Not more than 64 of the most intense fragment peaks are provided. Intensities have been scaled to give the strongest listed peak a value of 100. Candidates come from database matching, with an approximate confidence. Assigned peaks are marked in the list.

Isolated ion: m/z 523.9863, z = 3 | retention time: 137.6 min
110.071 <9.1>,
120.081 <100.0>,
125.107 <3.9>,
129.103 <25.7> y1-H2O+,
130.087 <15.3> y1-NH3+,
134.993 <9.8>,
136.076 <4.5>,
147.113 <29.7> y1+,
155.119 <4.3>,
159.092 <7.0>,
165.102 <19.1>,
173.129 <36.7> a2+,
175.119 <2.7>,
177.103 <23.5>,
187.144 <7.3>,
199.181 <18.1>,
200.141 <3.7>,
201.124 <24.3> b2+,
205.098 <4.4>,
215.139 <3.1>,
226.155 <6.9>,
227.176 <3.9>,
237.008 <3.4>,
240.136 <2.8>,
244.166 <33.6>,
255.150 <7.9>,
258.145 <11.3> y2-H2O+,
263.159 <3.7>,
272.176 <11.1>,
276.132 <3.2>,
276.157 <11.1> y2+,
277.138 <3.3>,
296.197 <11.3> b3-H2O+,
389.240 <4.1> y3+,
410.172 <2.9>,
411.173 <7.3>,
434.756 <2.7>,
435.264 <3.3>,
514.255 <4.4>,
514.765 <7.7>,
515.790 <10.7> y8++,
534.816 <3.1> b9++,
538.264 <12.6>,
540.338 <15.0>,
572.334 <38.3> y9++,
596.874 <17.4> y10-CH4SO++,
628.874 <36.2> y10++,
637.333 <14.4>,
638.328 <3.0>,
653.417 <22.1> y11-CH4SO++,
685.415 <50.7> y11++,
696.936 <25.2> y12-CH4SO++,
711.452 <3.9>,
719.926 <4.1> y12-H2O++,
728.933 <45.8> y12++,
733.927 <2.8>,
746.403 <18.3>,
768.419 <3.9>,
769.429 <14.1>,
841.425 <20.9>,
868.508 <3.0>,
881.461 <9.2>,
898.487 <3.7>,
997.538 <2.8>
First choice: LSLILRQPM[+15.9949]ILEK 0.99
Mods: oxidation on M9 | Intensity explained: 48% | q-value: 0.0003 | Protein: Elongation factor Tu, mitochondrial (Tufm, Q8BFR5) | Protein positions: 406-418 | Precursor neutral mass: 1568.937 Da | Order not shown by the fragments: R6-M9

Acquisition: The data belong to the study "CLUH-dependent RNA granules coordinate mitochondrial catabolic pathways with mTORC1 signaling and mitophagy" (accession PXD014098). Source species: Mus musculus. Recorded for this sample: material: primary hepatocytes; genotype: liver-specific Cluh knockout. Protease for the digest: trypsin. Measured on Q Exactive (HCD).